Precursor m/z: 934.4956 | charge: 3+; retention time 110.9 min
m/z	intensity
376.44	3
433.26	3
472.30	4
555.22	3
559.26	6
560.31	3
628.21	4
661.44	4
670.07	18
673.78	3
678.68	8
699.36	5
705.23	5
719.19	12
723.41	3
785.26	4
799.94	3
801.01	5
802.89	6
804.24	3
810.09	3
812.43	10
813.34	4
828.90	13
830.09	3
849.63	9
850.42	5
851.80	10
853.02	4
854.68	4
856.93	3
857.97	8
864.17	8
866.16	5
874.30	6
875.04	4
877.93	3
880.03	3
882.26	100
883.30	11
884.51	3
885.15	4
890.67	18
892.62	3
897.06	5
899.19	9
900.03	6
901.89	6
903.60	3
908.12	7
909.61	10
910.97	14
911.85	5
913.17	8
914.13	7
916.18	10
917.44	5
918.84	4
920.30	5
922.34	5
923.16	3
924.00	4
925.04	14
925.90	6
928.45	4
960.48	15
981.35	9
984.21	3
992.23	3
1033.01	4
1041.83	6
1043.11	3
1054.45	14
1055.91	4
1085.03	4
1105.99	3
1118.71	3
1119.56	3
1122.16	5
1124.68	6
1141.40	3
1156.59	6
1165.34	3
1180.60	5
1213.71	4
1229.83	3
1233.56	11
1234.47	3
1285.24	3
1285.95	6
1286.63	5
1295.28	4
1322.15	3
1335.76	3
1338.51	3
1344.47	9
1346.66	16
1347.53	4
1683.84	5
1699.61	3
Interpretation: (+229.16)-LVGEALLESNTVIDHVYC(+57.02)SPSLR (99%)
Monoisotopic mass: 2800.4632 Da; Precursor error: +0.6 ppm; Share of listed intensity explained: 41%; Organism: Mus musculus; Order not fixed by the main ion series: L1-V2, G3-A5, L7-E8, S9-T11, P20-R23
Ions assigned:
y4 472.30
y5 559.26
y11++ 673.78
b11++ 678.68
b5 699.36
y6 719.19
y12++ 723.41
b6 812.43
b6 isotope 813.34
y15++ 874.30
y7 882.26
y7 isotope 883.30
b15++ 910.97
b16++ 960.48
y8 981.35
b8 1054.45
b18++ 1122.16
y21++ 1180.60
y10 1233.56
y10 isotope 1234.47
y11 1346.66
y11 isotope 1347.53
b14 1683.84

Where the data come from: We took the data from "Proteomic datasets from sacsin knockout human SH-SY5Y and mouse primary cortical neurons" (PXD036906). Sample: Mus musculus. Digest: trypsin. Peptides were fragmented with CID. Fragment m/z values are accurate only to about 0.5.